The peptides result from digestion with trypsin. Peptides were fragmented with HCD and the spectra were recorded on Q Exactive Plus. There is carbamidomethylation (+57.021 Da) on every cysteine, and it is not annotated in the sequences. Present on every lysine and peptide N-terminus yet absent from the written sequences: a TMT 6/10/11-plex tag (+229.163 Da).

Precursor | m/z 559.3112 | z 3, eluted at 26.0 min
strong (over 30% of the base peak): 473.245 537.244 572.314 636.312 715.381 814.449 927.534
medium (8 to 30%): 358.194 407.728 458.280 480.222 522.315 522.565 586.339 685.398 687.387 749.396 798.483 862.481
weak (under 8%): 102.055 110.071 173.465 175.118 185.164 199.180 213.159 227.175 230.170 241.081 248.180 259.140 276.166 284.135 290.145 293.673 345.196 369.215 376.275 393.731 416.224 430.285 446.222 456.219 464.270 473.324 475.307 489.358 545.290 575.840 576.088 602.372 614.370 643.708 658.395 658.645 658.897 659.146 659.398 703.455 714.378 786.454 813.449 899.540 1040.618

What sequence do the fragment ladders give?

Charge 3+ and m/z 559.3112 put the neutral mass of the precursor at 1674.912 Da.

y ladder (C-terminus first), start = water + proton (19.018):
y1 175.118: +156.100 = R
y2 276.166: +101.048 = T
y4 480.222: +204.056 = maybe G + M(+15.99); order not shown
y5 537.244: +57.022 = G
y6 636.312: +99.068 = V
y7 749.396: +113.084 = L/I
y8 862.481: +113.085 = L/I
From: last y ion; to: whole peptide (MH+); difference: 813.44 = residues left unassigned

The b ladder begins at 1.007 (a proton) and is read from the N-terminus:
b1 345.196: +344.189 = D with the terminal +229.16
b2 458.280: +113.084 = L/I
b3 586.339: +128.059 = Q
b4 715.381: +129.042 = E
b5 814.449: +99.068 = V
b6 927.534: +113.085 = L/I
b7 1040.618: +113.084 = L/I

Combined: DLQEVLLVG<204.056>TR. These steps give only the mass of each gap. L stands for leucine or isoleucine, which have the same mass.

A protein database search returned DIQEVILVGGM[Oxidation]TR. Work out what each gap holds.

204.056: GM[Oxidation], 204.057 by calculation
Peptide mass: 1674.918 Da (calculated).

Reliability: 99%
Peak annotations: y1 = 175.12, y2 = 276.17, y4 = 480.22, y5 = 537.24, y6 = 636.31, y7 = 749.40, y8 = 862.48, b1 = 345.20, b2 = 458.28, b3 = 586.34, b4 = 715.38, b5 = 814.45, b6 = 927.53, b7 = 1040.62, y2-NH3 = 259.14, y4-CH4SO = 416.22, y5-CH4SO = 473.25, y6-CH4SO = 572.31, y7-CH4SO = 685.40, y8-CH4SO = 798.48, a2 = 430.29, a4 = 687.39, a5 = 786.45, a6 = 899.54, int(VI-CO) = 185.16, int(IL-CO) = 199.18, int(VI) = 213.16, int(IL) = 227.18, Imm-E = 102.06, cleaved tag = 230.17